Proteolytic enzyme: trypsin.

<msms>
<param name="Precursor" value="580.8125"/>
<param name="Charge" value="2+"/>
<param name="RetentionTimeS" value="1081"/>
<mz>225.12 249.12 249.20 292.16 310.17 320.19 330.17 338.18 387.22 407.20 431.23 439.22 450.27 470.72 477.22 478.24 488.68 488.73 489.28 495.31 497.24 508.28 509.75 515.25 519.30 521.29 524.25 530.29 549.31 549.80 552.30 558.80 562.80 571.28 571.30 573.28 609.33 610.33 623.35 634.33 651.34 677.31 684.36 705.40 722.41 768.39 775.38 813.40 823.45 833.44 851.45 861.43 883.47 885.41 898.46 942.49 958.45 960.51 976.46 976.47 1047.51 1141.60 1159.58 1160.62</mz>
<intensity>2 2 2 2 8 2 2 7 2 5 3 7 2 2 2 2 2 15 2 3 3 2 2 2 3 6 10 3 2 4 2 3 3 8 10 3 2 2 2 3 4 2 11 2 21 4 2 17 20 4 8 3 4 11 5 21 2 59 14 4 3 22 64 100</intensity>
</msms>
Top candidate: TVHTGLLEYK, 0.99
Modified residues: none | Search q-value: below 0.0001 | Residues whose order the peaks leave open: T4-L6, Y9-K10
Peak assignments:
338.18 → b(3)
439.22 → y(3)
478.24 → b(5)-H2O
521.29 → y(9)-H2O^2
530.29 → y(9)^2
552.30 → y(4)
609.33 → b(6)
722.41 → b(7)
823.45 → y(7)
833.44 → b(8)-H2O
851.45 → b(8)
942.49 → y(8)-H2O
960.51 → y(8)
1160.62 → precursor